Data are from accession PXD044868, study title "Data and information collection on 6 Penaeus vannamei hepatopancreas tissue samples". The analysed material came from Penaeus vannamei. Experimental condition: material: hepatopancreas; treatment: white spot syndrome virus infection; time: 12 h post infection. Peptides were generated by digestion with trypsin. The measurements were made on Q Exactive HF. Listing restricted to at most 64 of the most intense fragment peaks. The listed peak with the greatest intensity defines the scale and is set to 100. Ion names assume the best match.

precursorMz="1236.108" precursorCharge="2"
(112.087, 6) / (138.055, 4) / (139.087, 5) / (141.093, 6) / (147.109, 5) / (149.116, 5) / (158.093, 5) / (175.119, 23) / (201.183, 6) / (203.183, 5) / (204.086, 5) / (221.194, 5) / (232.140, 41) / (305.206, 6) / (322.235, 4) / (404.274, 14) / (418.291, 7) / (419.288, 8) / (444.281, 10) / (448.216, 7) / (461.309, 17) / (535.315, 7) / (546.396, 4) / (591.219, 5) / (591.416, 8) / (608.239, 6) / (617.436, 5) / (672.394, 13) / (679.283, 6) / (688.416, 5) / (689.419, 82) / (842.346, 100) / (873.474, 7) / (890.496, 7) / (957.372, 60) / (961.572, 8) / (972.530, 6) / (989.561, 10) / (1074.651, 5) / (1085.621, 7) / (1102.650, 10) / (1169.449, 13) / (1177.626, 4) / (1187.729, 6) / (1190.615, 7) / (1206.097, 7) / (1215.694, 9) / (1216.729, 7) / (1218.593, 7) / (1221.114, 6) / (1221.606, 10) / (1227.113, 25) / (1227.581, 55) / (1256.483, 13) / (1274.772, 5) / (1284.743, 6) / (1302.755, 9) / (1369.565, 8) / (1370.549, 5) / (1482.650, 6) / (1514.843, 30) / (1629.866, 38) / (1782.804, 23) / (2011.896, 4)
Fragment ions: imm. R-NH3 at 112.087, y1-NH3 at 158.093, y1 at 175.119, y2 at 232.140, y4 at 448.216, b1 at 461.309, a2 at 546.396, y5-NH3 at 591.219, y5 at 608.239, b3-NH3 at 672.394, y6 at 679.283, b3 at 689.419, y7 at 842.346, b5-NH3 at 873.474, b5 at 890.496, y8 at 957.372, a6 at 961.572, b6-NH3 at 972.530, b6 at 989.561, a7 at 1074.651, b7-NH3 at 1085.621, b7 at 1102.650, y10 at 1169.449, parent-H2O++ at 1227.113, parent-NH3++ at 1227.581, y11 at 1256.483, a9 at 1274.772, b9-H2O at 1284.743, b9 at 1302.755, y12 at 1369.565, y13 at 1482.650, b11 at 1514.843, b12 at 1629.866, y16 at 1782.804
Candidate sequences:
- (+304.21)-RLDSNVILSPDDYAC(+57.02)SEGR (very strong)
Elemental formula: C96[13C]7H167N30[15N]O37S; Calculated monoisotopic mass: 2470.2065 Da; Intensity explained: 78%; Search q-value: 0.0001; Source protein: Uncharacterized protein (C7M84_002122, A0A3R7N7C0); Residues: 145-163; Organism: Penaeus vannamei; Specificity: one end was not made by the enzyme